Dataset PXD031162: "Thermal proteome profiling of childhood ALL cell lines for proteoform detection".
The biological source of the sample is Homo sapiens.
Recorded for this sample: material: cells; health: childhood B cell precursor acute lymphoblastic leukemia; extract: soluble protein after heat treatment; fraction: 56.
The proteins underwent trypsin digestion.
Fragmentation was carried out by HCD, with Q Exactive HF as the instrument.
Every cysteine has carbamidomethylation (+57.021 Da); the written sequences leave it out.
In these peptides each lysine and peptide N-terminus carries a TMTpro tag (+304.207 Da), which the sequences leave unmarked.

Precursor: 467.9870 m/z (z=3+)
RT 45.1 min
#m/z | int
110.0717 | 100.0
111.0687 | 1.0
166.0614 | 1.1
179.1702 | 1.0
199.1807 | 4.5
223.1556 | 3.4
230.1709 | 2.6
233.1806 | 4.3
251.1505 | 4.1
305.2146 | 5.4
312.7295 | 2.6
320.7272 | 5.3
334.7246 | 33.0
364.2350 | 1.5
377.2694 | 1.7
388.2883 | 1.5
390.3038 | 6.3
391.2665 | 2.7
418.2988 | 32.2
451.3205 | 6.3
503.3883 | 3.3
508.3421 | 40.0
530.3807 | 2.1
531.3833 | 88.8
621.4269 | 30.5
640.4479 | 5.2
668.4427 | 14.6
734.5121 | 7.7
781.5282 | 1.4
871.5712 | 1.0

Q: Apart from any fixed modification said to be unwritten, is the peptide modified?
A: Negative.

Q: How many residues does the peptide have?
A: 7 amino acid residues.

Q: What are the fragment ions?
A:
110.0717  imm. H
223.1556  int. LH-CO
251.1505  int. LH
305.2146  intact tag
334.7246  b3^2
364.2350  int. LHL
390.3038  a1
391.2665  b4^2
418.2988  b1
451.3205  y1
503.3883  a2
508.3421  y2
531.3833  b2
621.4269  y3
640.4479  a3
668.4427  b3
734.5121  y4
781.5282  b4
871.5712  y5

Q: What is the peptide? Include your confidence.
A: ILHLLGK
Conf.: high
Other candidates: none in contention

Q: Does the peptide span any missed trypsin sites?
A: It has none.

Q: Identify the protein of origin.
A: GPI alpha-1,2-mannosyltransferase 3 (PIGB, Q92521), residues 127 to 133 (not unique: other genes encoding it, 2).

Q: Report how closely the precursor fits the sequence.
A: The error is +1.9 ppm relative to the theoretical m/z of 467.9861.